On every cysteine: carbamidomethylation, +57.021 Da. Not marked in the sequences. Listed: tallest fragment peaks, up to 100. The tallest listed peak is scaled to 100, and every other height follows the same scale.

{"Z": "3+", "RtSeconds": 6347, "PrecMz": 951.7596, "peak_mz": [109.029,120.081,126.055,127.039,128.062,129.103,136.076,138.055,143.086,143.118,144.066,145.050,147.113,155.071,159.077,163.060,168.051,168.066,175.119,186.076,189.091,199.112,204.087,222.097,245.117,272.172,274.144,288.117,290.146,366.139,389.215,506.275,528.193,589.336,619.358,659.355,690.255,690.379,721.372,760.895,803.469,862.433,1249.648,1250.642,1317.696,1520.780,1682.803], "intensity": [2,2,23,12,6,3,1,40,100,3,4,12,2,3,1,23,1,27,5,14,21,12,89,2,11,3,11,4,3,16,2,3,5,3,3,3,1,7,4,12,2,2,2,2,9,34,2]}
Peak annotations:
- 175.119: y(1)
- 290.146: y(2)
- 389.215: y(3)
- 589.336: y(5)
- 690.379: y(6)
- 803.469: y(7)
- 159.077: b(2)
- 288.117: b(3)
- 138.055: oxonium HexNAc fragment
- 144.066: oxonium HexNAc fragment
- 168.066: oxonium HexNAc-2H2O
- 186.076: oxonium HexNAc-H2O
- 204.087: oxonium HexNAc
- 366.139: oxonium HexHexNAc
- 528.193: oxonium Hex2HexNAc
- 659.355: Y0 2+
- 760.895: Y1 2+
- 862.433: Y2 2+
- 1317.696: Y0
- 1520.780: Y1
Best candidate: TGEINITSIVDR with an N-glycan of about 1534 Da, composition not settled, taking the precursor as the M+2 isotope peak (90%)
Measured neutral mass: 2852.257 Da

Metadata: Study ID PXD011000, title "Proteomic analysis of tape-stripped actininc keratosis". Derived from Homo sapiens. Experimental condition: material: skin stratum corneum (tape strip); clinical group: actinic keratosis lesion. Digestion protease: trypsin. Acquisition: HCD on Q Exactive.